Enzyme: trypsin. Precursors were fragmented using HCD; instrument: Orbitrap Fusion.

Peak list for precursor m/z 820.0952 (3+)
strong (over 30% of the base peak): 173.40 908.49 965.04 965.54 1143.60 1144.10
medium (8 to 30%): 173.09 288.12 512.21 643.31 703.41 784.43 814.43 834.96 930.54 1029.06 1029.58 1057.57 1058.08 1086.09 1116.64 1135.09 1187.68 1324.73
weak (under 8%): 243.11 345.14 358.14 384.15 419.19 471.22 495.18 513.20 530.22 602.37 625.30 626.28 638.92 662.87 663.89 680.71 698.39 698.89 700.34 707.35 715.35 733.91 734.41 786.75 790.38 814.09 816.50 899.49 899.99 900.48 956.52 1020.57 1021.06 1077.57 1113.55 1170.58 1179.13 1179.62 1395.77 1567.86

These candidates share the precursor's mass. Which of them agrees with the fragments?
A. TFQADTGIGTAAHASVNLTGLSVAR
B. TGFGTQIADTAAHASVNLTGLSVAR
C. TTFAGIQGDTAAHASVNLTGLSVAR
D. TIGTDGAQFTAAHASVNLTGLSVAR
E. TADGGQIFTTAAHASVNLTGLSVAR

TADGGQIFTTAAHASVNLTGLSVAR, candidate E. Matches among the b and y ions: 14 for A, 14 for B, 14 for C, 14 for D and 27 for E.

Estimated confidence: very high
Ion assignments:
ion	m/z
y6	602.37
y7	703.41
y8	816.50
y9	930.54
y11	1116.64
y12	1187.68
y13	1324.73
y13 2+	662.87
y14	1395.77
y14 2+	698.39
y15 2+	733.91
y16	1567.86
y16 2+	784.43
y17 2+	834.96
y18 2+	908.49
y19 2+	965.04
y20 2+	1029.06
y21 2+	1057.57
y22 2+	1086.09
y23 2+	1143.60
y24 2+	1179.13
b2	173.09
b3	288.12
b4	345.14
b6	530.22
b7	643.31
b8	790.38
y18-H2O 2+	899.49
y18-NH3 2+	899.99
y19-NH3 2+	956.52
y22-NH3 2+	1077.57
y23-NH3 2+	1135.09
b5-H2O	384.15
b6-H2O	512.21
b7-H2O	625.30
b7-NH3	626.28
p-H2O 3+	814.09
p-NH3 3+	814.43
internal GGQ	243.11
internal DGGQ	358.14
y14 2+ iso1	698.89
y15 2+ iso1	734.41
y19 2+ iso1	965.54
y21 2+ iso1	1058.08
y23 2+ iso1	1144.10